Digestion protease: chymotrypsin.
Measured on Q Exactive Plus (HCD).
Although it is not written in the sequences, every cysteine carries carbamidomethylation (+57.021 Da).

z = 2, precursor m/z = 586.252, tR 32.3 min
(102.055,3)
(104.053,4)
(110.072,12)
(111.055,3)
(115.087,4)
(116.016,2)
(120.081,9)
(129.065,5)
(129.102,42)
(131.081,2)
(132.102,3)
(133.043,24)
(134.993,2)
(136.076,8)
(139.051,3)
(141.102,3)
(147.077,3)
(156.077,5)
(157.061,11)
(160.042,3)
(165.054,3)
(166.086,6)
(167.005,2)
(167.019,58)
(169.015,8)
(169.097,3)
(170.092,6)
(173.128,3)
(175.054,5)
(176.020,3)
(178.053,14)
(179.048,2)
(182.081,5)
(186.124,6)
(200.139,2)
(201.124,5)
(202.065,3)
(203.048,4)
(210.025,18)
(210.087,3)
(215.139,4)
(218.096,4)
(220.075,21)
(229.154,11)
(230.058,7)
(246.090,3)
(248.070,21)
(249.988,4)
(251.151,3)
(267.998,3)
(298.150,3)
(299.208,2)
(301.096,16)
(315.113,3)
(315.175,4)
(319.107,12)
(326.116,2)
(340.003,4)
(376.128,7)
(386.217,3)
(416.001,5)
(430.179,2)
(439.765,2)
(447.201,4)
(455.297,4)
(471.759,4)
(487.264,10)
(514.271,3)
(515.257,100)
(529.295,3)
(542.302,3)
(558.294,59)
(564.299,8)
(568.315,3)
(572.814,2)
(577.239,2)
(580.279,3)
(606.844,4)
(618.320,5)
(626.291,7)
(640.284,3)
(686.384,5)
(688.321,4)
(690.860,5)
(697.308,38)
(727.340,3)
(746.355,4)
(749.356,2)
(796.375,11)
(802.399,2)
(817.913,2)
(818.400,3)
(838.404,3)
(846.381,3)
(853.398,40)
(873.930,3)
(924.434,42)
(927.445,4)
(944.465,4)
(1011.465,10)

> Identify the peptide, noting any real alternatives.
CSAGVGRTGCF (firm)

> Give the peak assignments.
ion	m/z
y1+	166.09
y2+	326.12
y5+	640.28
y6+	697.31
y7+	796.38
y8+	853.40
y9+	924.43
y10+	1011.47
b2+	248.07
b3+	319.11
b4+	376.13
b7+	688.32
b9+	846.38
b2-H2O+	230.06
b3-H2O+	301.10
a1+	133.04
a2+	220.08
internal-GRT	315.18
immonium F	120.08

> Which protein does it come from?
Receptor-type tyrosine-protein phosphatase S (PTPRS, Q13332), residues 1589 to 1599; it is shared, with other genes numbering 2.

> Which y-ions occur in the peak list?
y1, y2, y5, y6, y7, y8, y9 and y10.

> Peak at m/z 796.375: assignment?
What appears at m/z 796.375 is y7+, namely the last 7 residues (VGRTGCF), charge 1+.

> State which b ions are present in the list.
b2, b3, b4, b7 and b9.